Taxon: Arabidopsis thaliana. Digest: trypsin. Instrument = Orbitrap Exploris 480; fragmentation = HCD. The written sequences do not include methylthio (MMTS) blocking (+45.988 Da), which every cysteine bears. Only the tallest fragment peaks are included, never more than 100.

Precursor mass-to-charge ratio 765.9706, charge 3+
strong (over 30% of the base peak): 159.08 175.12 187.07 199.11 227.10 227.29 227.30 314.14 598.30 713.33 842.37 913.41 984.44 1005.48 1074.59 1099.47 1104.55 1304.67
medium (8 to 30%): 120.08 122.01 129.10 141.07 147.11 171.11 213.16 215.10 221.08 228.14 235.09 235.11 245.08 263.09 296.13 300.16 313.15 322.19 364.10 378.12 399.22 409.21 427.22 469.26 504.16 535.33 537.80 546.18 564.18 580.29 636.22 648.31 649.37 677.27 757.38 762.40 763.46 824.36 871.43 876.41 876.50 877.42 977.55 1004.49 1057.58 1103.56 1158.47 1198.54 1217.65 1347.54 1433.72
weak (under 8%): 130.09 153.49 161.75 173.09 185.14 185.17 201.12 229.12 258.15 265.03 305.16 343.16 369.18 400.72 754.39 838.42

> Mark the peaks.
mz,ion
120.08,immonium F
159.08,a2
175.12,y1
187.07,b2
201.12,int DI-CO
215.10,int VD
228.14,int IN
229.12,int DI
235.09,int IC-CO
245.08,int ED
263.09,int IC
265.03,int CD
300.16,b3
305.16,y2-NH3
322.19,y2
343.16,int DIN
364.10,int CVD
378.12,int ICD
469.26,y3
564.18,b5
580.29,y4-H2O
598.30,y4
677.27,b6
713.33,y5
824.36,y6-H2O
842.37,y6
913.41,y7
984.44,y8
1099.47,y9
1198.54,y10
1347.54,y11

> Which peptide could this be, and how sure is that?
GEICDINGTCVDAAEDEFFR, probability 99%

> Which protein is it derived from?
ATP synthase gamma chain 1, chloroplastic (ATPC1, Q01908), residues 246 to 265 (other genes whose proteins hold it: 2).

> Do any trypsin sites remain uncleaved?
No missed cleavages.